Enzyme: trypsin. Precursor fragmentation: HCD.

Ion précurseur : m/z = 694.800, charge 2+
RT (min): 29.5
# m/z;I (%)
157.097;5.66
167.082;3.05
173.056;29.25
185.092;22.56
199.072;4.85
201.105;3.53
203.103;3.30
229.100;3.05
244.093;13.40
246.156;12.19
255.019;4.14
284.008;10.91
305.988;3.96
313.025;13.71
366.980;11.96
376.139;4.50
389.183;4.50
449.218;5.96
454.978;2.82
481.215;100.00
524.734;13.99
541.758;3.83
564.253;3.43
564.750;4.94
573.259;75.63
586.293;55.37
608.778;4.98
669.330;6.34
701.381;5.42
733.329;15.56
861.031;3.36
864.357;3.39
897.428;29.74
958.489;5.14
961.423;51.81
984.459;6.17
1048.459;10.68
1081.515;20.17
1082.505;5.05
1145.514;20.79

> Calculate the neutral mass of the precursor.
Subtract 1.00728 from the m/z and multiply the result by 2: 1387.585 Da.

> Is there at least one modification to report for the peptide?
Yes. Modification entry: oxidation on M8.

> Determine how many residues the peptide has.
Residues: 13.

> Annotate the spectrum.
PS-CO internal	157.097
PS-H2O internal	167.082
b2	173.056
PS internal	185.092
PM-CO internal	201.105
PM internal	229.100
b3	244.093
y2	246.156
PMM[Oxidation] internal	376.139
y8-CH4SO²⁺	449.218
y8²⁺	481.215
y9²⁺	524.734
y10-H2O²⁺	564.253
y10-NH3²⁺	564.750
y10²⁺	573.259
y5	586.293
y11²⁺	608.778
y6-CH4SO	669.330
y6	733.329
y8-CH4SO	897.428
y8	961.423
y9-CH4SO	984.459
y9	1048.459
y10-CH4SO	1081.515
y10	1145.514

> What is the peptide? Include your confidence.
DGAPSPMM[Oxidation]PNEAR
ID confidence: very likely

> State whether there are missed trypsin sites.
Zero.

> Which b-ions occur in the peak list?
b2 and b3.

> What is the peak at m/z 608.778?
m/z 608.778 represents y11²⁺, namely the last 11 residues (APSPMMPNEAR), charge 2+.